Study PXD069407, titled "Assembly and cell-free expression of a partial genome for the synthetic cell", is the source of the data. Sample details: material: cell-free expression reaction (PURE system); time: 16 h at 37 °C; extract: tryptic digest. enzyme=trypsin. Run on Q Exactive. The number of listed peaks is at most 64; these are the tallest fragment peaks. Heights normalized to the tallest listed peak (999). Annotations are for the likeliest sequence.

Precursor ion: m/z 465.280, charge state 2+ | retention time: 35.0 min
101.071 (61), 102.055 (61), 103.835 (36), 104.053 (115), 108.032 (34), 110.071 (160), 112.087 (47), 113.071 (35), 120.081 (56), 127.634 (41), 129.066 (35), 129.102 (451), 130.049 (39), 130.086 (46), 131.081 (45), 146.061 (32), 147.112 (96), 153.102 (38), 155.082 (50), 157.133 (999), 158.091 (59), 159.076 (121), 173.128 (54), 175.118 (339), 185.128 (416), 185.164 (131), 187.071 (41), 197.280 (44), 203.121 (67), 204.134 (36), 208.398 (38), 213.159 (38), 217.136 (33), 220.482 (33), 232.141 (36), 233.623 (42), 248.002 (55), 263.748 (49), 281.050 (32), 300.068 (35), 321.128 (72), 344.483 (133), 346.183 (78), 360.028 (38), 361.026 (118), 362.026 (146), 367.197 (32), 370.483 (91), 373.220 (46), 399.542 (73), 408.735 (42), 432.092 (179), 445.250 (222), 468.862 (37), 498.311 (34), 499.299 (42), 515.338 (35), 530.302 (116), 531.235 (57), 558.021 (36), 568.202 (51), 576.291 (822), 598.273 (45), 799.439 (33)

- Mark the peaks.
  a2+ at 157.133; b2+ at 185.128; y1+ at 175.118; imm. E at 102.055; y1-NH3+ at 158.091; imm. R-NH3 at 112.087; y6++ at 373.220; y7++ at 408.735; y4+ at 515.338; y4-NH3+ at 498.311; y7-NH3+ at 799.439

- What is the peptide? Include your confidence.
  LATELARR (confidence 98%)

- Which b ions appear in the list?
  b2.